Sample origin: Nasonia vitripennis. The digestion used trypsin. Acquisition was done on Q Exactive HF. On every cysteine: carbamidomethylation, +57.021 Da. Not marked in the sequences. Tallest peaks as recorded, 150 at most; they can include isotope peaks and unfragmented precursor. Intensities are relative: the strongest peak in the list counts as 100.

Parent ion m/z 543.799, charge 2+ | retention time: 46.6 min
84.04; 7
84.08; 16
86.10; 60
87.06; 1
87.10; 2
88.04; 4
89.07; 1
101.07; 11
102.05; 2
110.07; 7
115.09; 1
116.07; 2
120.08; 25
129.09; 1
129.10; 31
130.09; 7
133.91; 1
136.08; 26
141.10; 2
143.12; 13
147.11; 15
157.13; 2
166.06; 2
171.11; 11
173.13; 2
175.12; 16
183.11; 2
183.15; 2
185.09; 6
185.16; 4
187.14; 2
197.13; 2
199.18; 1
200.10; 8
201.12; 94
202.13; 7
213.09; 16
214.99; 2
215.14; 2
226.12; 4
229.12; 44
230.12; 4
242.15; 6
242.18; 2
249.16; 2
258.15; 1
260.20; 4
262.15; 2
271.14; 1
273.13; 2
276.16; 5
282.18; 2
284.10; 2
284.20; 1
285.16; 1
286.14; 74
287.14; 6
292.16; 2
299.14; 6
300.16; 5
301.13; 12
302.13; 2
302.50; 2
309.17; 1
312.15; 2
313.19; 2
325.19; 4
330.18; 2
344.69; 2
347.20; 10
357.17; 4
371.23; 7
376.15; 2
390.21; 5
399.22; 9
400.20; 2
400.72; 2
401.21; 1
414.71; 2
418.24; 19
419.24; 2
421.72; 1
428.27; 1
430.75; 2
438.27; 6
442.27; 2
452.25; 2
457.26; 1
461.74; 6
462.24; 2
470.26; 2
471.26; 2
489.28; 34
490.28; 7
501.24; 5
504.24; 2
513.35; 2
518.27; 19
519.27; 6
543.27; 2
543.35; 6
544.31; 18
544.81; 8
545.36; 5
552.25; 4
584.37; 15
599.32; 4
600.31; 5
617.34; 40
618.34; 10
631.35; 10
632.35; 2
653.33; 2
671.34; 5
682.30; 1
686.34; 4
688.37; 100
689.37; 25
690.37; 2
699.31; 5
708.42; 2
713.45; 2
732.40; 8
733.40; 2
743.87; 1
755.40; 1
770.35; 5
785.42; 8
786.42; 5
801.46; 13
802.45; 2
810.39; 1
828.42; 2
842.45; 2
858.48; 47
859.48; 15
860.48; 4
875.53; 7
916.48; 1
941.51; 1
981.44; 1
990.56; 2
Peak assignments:
y1 +R: 175.12
y2 +T: 276.16
y3 +A: 347.20
y4 +A: 418.24
y5 +A: 489.28
y6 +Q: 617.34
y6++: 309.17
y7 +A: 688.37
y7++: 344.69
y8 +L: 801.46
y9 +G: 858.48
b2 +DL: 229.12
b3 +G: 286.14
b4 +L: 399.22
b5 +A: 470.26
y3-NH3: 330.18
y6-NH3: 600.31
y6-H2O++: 300.16
y7-NH3: 671.34
b5-H2O: 452.25
a1: 88.04
a2: 201.12
a3: 258.15
a4: 371.23
a5: 442.27
int. LG-CO: 143.12
int. LG: 171.11
int. AQ: 200.10
int. GLA: 242.15
int. AQA: 271.14
int. LGL: 284.20
int. LAQ: 313.19
imm Q-NH3: 84.04
imm L/I: 86.10
imm Q: 101.07
imm L/I 13C: 87.10
a2 13C: 202.13
b2 13C: 230.12
b3 13C: 287.14
y4 13C: 419.24
y5 13C: 490.28
y6 13C: 618.34
y7 13C: 689.37
y7 13C2: 690.37
y9 13C: 859.48
y9 13C2: 860.48
Suggested sequence: DLGLAQAAATR, firm
Formula: C45H79N15O16; Theoretical neutral mass: 1085.5829 Da; Explained intensity: 62%; Bonds covered: 9 of 10; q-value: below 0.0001; Measured neutral mass: 1085.583 Da
Probable co-eluting peptide: KYEMFAQTLQQSR (3+), giving y2 262.15, b2 292.16, y3 390.21, y4 518.27, b4 552.25, y5 631.35, b5 699.31, b6 770.35